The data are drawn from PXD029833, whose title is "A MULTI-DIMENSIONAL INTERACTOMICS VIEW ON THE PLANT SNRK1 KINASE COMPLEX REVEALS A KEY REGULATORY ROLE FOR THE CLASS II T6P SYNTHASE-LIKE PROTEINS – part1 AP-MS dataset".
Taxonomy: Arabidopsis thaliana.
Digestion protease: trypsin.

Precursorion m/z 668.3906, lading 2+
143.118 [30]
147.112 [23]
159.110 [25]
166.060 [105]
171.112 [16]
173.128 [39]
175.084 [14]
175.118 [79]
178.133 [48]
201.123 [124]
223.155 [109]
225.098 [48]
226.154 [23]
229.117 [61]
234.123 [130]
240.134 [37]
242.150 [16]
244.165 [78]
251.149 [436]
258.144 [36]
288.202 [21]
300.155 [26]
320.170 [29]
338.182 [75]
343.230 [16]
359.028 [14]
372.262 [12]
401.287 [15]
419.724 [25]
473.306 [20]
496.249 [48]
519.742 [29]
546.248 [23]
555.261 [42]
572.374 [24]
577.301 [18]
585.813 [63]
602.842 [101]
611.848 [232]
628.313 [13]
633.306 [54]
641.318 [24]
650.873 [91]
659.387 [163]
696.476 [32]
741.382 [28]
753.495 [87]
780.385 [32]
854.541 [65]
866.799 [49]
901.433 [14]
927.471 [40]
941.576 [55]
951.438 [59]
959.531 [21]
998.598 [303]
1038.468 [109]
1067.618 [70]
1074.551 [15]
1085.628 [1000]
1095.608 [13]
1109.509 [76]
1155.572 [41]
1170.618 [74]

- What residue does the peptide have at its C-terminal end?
  That is arginine (R).

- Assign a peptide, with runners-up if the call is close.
  LHSGSTGPVVIIR
Match confidence: 99%

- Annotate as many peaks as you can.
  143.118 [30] [none]
147.112 [23] [none]
159.110 [25] [none]
166.060 [105] [none]
171.112 [16] [none]
173.128 [39] [none]
175.084 [14] [none]
175.118 [79] [y1]
178.133 [48] [none]
201.123 [124] [none]
223.155 [109] [a2]
225.098 [48] [HS internal]
226.154 [23] [none]
229.117 [61] [none]
234.123 [130] [none]
240.134 [37] [none]
242.150 [16] [none]
244.165 [78] [none]
251.149 [436] [b2]
258.144 [36] [none]
288.202 [21] [y2]
300.155 [26] [none]
320.170 [29] [b3-H2O]
338.182 [75] [b3]
343.230 [16] [none]
359.028 [14] [none]
372.262 [12] [none]
401.287 [15] [y3]
419.724 [25] [none]
473.306 [20] [none]
496.249 [48] [none]
519.742 [29] [none]
546.248 [23] [none]
555.261 [42] [none]
572.374 [24] [none]
577.301 [18] [none]
585.813 [63] [none]
602.842 [101] [y12-H2O++]
611.848 [232] [y12++]
628.313 [13] [none]
633.306 [54] [none]
641.318 [24] [none]
650.873 [91] [none]
659.387 [163] [precursor-H2O++]
696.476 [32] [y6]
741.382 [28] [none]
753.495 [87] [y7]
780.385 [32] [none]
854.541 [65] [y8]
866.799 [49] [none]
901.433 [14] [none]
927.471 [40] [none]
941.576 [55] [y9]
951.438 [59] [none]
959.531 [21] [none]
998.598 [303] [y10]
1038.468 [109] [none]
1067.618 [70] [y11-H2O]
1074.551 [15] [none]
1085.628 [1000] [y11]
1095.608 [13] [none]
1109.509 [76] [none]
1155.572 [41] [none]
1170.618 [74] [none]

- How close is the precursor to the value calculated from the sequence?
  Calculated m/z: 668.3908; error: -0.3 ppm.